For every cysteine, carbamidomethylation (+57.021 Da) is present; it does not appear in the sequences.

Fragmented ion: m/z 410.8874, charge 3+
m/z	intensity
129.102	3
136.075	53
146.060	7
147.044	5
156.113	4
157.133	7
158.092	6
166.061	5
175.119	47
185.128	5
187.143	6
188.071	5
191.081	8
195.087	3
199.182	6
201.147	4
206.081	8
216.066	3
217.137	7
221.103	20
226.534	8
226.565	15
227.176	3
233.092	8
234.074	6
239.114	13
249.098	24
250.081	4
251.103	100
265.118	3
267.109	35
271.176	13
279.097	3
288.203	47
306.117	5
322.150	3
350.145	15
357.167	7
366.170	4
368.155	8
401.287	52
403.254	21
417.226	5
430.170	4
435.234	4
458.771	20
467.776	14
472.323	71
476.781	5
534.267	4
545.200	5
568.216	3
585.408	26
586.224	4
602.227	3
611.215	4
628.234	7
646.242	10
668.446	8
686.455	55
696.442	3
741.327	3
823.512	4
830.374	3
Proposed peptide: DYEHTLALLR
Confidence in the match: confident
Molecular formula: C55H87N15O17; Calculated mass: 1229.6404 Da; Error: -0.1 ppm; Explained intensity: 80%; Bond coverage: 8 of 9; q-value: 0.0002; Source protein: M42 family peptidase (CBS1_04250, A0ABX5QRI4)
Ion assignments:
imm. Y	136.075
internal LA-CO	157.133
y(1)-NH3	158.092
y(1)	175.119
internal LA	185.128
internal LL-CO	199.182
y(3)^2	201.147
internal HT-H2O	221.103
internal LL	227.176
internal HT	239.114
internal EH-H2O	249.098
a(2)	251.103
internal EH	267.109
y(2)-NH3	271.176
b(2)	279.097
y(2)	288.203
internal EHT-H2O	350.145
internal EHT	368.155
y(3)	401.287
y(7)-H2O^2	403.254
internal YEH	430.170
y(8)-H2O^2	467.776
y(4)	472.323
y(8)^2	476.781
b(4)	545.200
y(5)	585.408
b(5)-H2O	628.234
b(5)	646.242
y(6)-H2O	668.446
y(6)	686.455
b(6)-H2O	741.327
y(7)	823.512
b(7)	830.374

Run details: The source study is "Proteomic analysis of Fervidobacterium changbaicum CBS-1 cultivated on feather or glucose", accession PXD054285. The specimen is from Fervidobacterium changbaicum. Recorded for this sample: strain: CBS-1; genome: CP026721. Cleaved with trypsin. The instrument used was Orbitrap Exploris 480.